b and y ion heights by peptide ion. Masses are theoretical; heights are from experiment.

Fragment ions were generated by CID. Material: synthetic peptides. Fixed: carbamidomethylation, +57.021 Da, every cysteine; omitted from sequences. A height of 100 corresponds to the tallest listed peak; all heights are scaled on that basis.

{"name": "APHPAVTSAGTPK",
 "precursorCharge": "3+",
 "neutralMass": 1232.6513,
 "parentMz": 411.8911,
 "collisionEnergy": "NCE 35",
 "mz_values": [169.097, 244.166, 280.656, 287.161, 306.156, 331.179, 337.685, 345.213, 380.714, 381.201, 402.235, 403.209, 445.230, 464.759, 473.272, 474.246, 495.754, 533.288, 560.304, 573.314, 581.814, 661.352, 674.362, 761.394],
 "intensity_values": [4, 4, 46, 12, 4, 54, 71, 4, 4, 29, 100, 42, 8, 8, 46, 17, 8, 4, 58, 50, 4, 12, 21, 8],
 "annotation": ["b2", "y2", "y6^2+", "b6^2+", "b3", "y7^2+", "b7^2+", "y3", "y8^2+", "b8^2+", "y4", "b4", "b10^2+", "y10^2+", "y5", "b5", "b11^2+", "y11^2+", "y6", "b6", "y12^2+", "y7", "b7", "b8"]}

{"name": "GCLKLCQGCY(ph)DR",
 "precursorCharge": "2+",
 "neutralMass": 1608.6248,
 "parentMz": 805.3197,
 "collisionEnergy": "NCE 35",
 "mz_values": [290.146, 331.143, 430.710, 459.238, 533.176, 572.323, 576.204, 640.252, 693.206, 696.794, 718.264, 732.353, 750.228, 776.809, 860.412, 917.433, 1038.317, 1077.464, 1151.401, 1279.496, 1320.494, 1392.580, 1435.520],
 "intensity_values": [3, 14, 2, 7, 12, 49, 3, 63, 11, 53, 1, 17, 78, 4, 31, 3, 24, 5, 100, 9, 1, 2, 22],
 "annotation": ["y2", "b3", "b7^2+", "b4", "y3", "b5", "y8^2+", "y9^2+", "y4", "y10^2+", "b11^2+", "b6", "y5", "y11^2+", "b7", "b8", "y7", "b9", "y8", "y9", "b10", "y10", "b11"]}

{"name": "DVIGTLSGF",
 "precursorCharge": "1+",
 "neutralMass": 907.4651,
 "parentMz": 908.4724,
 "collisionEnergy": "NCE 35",
 "mz_values": [310.140, 328.187, 385.208, 423.224, 486.256, 524.271, 581.293, 599.340, 686.372, 694.377, 743.393, 793.445],
 "intensity_values": [2, 2, 2, 6, 13, 5, 100, 37, 61, 59, 40, 2],
 "annotation": ["y3", "b3", "b4", "y4", "b5", "y5", "y6", "b6", "b7", "y7", "b8", "y8"]}

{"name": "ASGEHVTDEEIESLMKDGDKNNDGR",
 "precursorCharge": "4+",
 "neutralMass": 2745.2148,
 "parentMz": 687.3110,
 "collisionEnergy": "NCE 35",
 "mz_values": [232.140, 241.603, 288.130, 330.813, 345.140, 347.167, 352.178, 373.511, 399.175, 409.691, 417.191, 438.202, 454.886, 461.210, 463.696, 482.199, 483.897, 495.715, 526.911, 528.217, 559.763, 564.605, 575.253, 581.268, 584.759, 586.273, 607.620, 624.616, 625.283, 643.623, 649.281, 650.634, 703.348, 722.659, 724.664, 725.341, 749.339, 755.682, 762.678, 789.862, 797.342, 800.692, 801.368, 814.859, 818.375, 839.034, 844.382, 846.404, 858.042, 863.389, 875.397, 878.907, 892.400, 910.926, 926.385, 936.420, 975.447, 990.424, 1022.444, 1032.961, 1055.428, 1083.484, 1086.492, 1118.518, 1133.019, 1168.512, 1201.548, 1297.554],
 "intensity_values": [33, 1, 2, 2, 1, 3, 11, 2, 1, 1, 2, 53, 4, 10, 3, 6, 26, 10, 12, 16, 16, 30, 31, 14, 8, 4, 7, 3, 51, 7, 10, 13, 14, 26, 3, 88, 4, 12, 5, 96, 17, 4, 29, 1, 2, 100, 6, 35, 6, 19, 16, 3, 4, 8, 14, 46, 5, 8, 14, 1, 57, 6, 5, 3, 4, 10, 1, 5],
 "annotation": ["y2", "b5^2+", "y5^2+", "y9^3+", "b4", "y3", "y6^2+", "y10^3+", "b8^2+", "y7^2+", "y11^3+", "y8^2+", "y12^3+", "y4", "b9^2+", "b5", "y13^3+", "y9^2+", "y14^3+", "b10^2+", "y10^2+", "y15^3+", "y5", "b6", "b11^2+", "b16^3+", "y16^3+", "b17^3+", "y11^2+", "b18^3+", "b12^2+", "y17^3+", "y6", "y19^3+", "b20^3+", "y13^2+", "b14^2+", "y20^3+", "b21^3+", "y14^2+", "b8", "b22^3+", "y21^3+", "b15^2+", "y7", "b23^3+", "y22^3+", "y15^2+", "b24^3+", "y23^3+", "y8", "b16^2+", "y24^3+", "y16^2+", "b9", "b17^2+", "y17^2+", "y9", "b19^2+", "y18^2+", "b10", "y19^2+", "b20^2+", "y10", "y20^2+", "b11", "y21^2+", "b12"]}

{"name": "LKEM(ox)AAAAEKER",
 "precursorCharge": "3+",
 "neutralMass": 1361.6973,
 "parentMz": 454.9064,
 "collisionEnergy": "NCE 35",
 "mz_values": [175.119, 216.632, 242.186, 259.636, 281.153, 304.162, 316.672, 330.673, 352.190, 371.229, 387.709, 401.710, 423.227, 432.257, 496.745, 530.279, 561.299, 589.301, 594.800, 625.314, 632.336, 660.339, 703.373, 731.376, 774.410, 802.413, 845.448, 931.455],
 "intensity_values": [4, 2, 9, 1, 1, 4, 8, 3, 7, 3, 3, 2, 4, 10, 10, 5, 100, 2, 5, 18, 10, 3, 9, 4, 2, 2, 3, 1],
 "annotation": ["y1", "y3^2+", "b2", "b4^2+", "y4^2+", "y2", "y5^2+", "b6^2+", "y6^2+", "b3", "y7^2+", "b8^2+", "y8^2+", "y3", "y9^2+", "b10^2+", "y4", "b5", "b11^2+", "y11^2+", "y5", "b6", "y6", "b7", "y7", "b8", "y8", "b9"]}

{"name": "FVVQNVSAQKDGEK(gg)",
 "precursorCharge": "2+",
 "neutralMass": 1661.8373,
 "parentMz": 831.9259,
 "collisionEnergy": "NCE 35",
 "mz_values": [247.144, 261.156, 346.213, 390.198, 447.220, 474.271, 488.738, 562.247, 588.314, 595.294, 659.323, 687.382, 690.342, 701.852, 708.857, 758.392, 818.400, 845.452, 889.437, 973.510, 976.469, 1075.538, 1101.605, 1189.581, 1216.632, 1273.654, 1317.639, 1402.696, 1416.708],
 "intensity_values": [5, 13, 4, 2, 11, 3, 1, 12, 9, 2, 12, 22, 36, 1, 36, 3, 10, 5, 26, 11, 100, 23, 5, 28, 20, 4, 6, 28, 4],
 "annotation": ["b2", "y1", "b3", "y2", "y3", "b4", "y8^2+", "y4", "b5", "y10^2+", "y11^2+", "b6", "y5", "b13^2+", "y12^2+", "y13^2+", "y6", "b8", "y7", "b9", "y8", "y9", "b10", "y10", "b11", "b12", "y11", "b13", "y12"]}

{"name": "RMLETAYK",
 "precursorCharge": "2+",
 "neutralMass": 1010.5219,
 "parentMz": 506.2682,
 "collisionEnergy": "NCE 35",
 "mz_values": [147.113, 288.149, 310.176, 381.213, 401.233, 433.215, 482.261, 530.276, 611.304, 631.323, 702.360, 724.388, 855.428, 865.424],
 "intensity_values": [6, 1, 26, 6, 5, 1, 34, 34, 2, 12, 100, 4, 7, 99],
 "annotation": ["y1", "b2", "y2", "y3", "b3", "b7^2+", "y4", "b4", "y5", "b5", "b6", "y6", "y7", "b7"]}

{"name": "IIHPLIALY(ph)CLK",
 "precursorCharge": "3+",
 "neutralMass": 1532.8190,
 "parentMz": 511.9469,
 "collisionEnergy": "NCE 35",
 "mz_values": [227.175, 260.197, 287.689, 332.132, 344.231, 364.234, 379.750, 388.674, 420.228, 424.193, 436.292, 461.287, 480.735, 557.807, 574.371, 585.803, 637.822, 654.333, 663.257, 687.455, 694.364, 710.875, 758.492, 776.341, 847.378, 871.576, 960.462],
 "intensity_values": [2, 2, 2, 4, 9, 5, 38, 81, 9, 100, 38, 2, 12, 6, 18, 8, 4, 14, 57, 58, 8, 5, 49, 32, 17, 3, 1],
 "annotation": ["b2", "y2", "b5^2+", "y4^2+", "b6^2+", "b3", "b7^2+", "y5^2+", "y3", "y6^2+", "b8^2+", "b4", "y7^2+", "b9^2+", "b5", "y9^2+", "b10^2+", "y10^2+", "y4", "b6", "b11^2+", "y11^2+", "b7", "y5", "y6", "b8", "y7"]}

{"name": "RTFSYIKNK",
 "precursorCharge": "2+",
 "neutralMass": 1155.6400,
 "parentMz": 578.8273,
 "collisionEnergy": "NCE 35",
 "mz_values": [261.156, 389.251, 405.224, 448.753, 450.253, 492.257, 500.777, 502.335, 505.775, 655.320, 752.430, 768.404, 896.499, 899.499, 1000.546, 1010.542],
 "intensity_values": [33, 8, 2, 2, 2, 6, 3, 6, 32, 16, 5, 57, 100, 2, 3, 16],
 "annotation": ["y2", "y3", "b3", "b7^2+", "y7^2+", "b4", "y8^2+", "y4", "b8^2+", "b5", "y6", "b6", "b7", "y7", "y8", "b8"]}

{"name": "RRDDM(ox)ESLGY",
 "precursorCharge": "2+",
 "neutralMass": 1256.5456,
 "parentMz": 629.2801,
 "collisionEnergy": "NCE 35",
 "mz_values": [182.081, 239.103, 313.210, 345.653, 352.187, 410.174, 428.236, 439.219, 453.690, 510.232, 538.743, 543.263, 568.261, 690.299, 715.297, 819.341, 830.324, 945.351, 1101.452],
 "intensity_values": [3, 11, 29, 9, 5, 26, 25, 9, 16, 18, 42, 100, 12, 4, 37, 4, 10, 2, 1],
 "annotation": ["y1", "y2", "b2", "b5^2+", "y3", "b6^2+", "b3", "y4", "b7^2+", "b8^2+", "b9^2+", "b4", "y5", "b5", "y6", "b6", "y7", "y8", "y9"]}

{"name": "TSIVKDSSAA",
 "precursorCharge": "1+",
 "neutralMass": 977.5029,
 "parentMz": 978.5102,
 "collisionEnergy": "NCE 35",
 "mz_values": [302.171, 401.239, 529.334, 578.278, 644.361, 677.346, 731.393, 790.430, 818.425, 889.463],
 "intensity_values": [3, 14, 2, 20, 26, 21, 25, 5, 45, 100],
 "annotation": ["b3", "b4", "b5", "y6", "b6", "y7", "b7", "y8", "b8", "b9"]}

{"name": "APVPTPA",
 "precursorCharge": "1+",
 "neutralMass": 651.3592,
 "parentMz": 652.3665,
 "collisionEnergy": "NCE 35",
 "mz_values": [187.108, 268.166, 288.155, 365.218, 385.208, 466.266, 484.277, 563.319, 581.329],
 "intensity_values": [20, 3, 3, 2, 100, 34, 9, 9, 6],
 "annotation": ["y2", "b3", "y3", "b4", "y4", "b5", "y5", "b6", "y6"]}